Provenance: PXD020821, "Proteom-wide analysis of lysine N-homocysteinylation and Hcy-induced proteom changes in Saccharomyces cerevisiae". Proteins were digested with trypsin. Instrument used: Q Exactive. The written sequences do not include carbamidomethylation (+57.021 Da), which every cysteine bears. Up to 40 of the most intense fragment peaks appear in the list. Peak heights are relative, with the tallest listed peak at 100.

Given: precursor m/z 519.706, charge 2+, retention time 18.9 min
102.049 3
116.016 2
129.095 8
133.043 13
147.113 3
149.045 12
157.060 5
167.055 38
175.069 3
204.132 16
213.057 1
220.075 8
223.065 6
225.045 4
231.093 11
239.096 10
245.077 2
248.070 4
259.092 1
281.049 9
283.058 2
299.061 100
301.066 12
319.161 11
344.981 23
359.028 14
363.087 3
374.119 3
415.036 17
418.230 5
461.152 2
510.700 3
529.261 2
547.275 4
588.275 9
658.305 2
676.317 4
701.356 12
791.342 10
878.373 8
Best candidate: CSDEEVDGK
Certainty: high
Alternative assignments: none
Chemical formula: C39H63N11O20S
Calculated mass: 1037.3972 Da
Matched intensity: 24%
Backbone bonds with an ion: 8 of 8
Protein's organism: Mus musculus
Termini: one end was not made by the enzyme
Identified fragments: 133.043 a1; 147.113 y1; 204.132 y2; 220.075 a2; 248.070 b2; 319.161 y3; 374.119 internal DEE; 418.230 y4; 461.152 internal SDEE; 510.700 prec-H2O 2+; 529.261 y5-H2O; 547.275 y5; 658.305 y6-H2O; 676.317 y6; 791.342 y7; 878.373 y8